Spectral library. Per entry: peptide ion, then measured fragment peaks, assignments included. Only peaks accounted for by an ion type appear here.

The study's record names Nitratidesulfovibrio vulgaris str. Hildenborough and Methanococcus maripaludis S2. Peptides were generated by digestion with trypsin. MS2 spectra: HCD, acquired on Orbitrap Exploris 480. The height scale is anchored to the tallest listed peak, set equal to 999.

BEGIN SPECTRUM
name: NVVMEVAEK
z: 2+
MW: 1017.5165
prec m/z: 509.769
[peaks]
• 904.485 : 21 y8
• 805.416 : 921 y7
• 787.409 : 18 y7-H2O
• 706.347 : 474 y6
• 688.336 : 17 y6-H2O
• 575.305 : 145 y5
• 557.293 : 34 y5-H2O
• 500.766 : 22 p-H2O++
• 459.229 : 38 internal VVME
• 446.262 : 135 y4
• 360.160 : 137 internal VME
• 353.675 : 16 y6++
• 347.194 : 158 y3
• 313.188 : 71 b3
• 300.156 : 27 internal EVA
• 276.156 : 64 y2
• 261.092 : 33 internal ME
• 258.145 : 32 y2-H2O
• 231.117 : 38 internal VM
• 214.119 : 319 b2
• 203.122 : 35 internal VM-CO
• 199.145 : 24 internal VV
• 186.124 : 999 a2
• 171.150 : 62 internal VV-CO
• 171.113 : 11 internal VA
• 147.114 : 45 y1
• 130.087 : 13 y1-NH3
• 129.103 : 96 y1-H2O
• 104.053 : 19 Imm-M
• 102.055 : 10 Imm-E
END SPECTRUM
Conf.: 99%

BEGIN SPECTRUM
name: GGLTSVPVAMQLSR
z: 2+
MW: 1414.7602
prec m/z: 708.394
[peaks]
• 1188.644 : 28 y11
• 1087.598 : 92 y10
• 1000.566 : 63 y9
• 901.497 : 999 y8
• 884.473 : 24 y8-NH3
• 804.444 : 22 y7
• 705.375 : 43 y6
• 634.337 : 20 y5
• 515.285 : 22 b6
• 503.297 : 12 y4
• 497.274 : 75 b6-H2O
• 487.290 : 29 a6
• 451.254 : 50 y8++
• 416.216 : 19 b5
• 398.205 : 40 b5-H2O
• 383.231 : 19 internal SVPV
• 329.184 : 47 b4
• 311.173 : 20 b4-H2O
• 272.162 : 12 internal GLT
• 228.135 : 34 b3
• 215.140 : 16 internal LT
• 197.129 : 14 internal VP
• 175.120 : 17 y1
END SPECTRUM
Conf.: 99%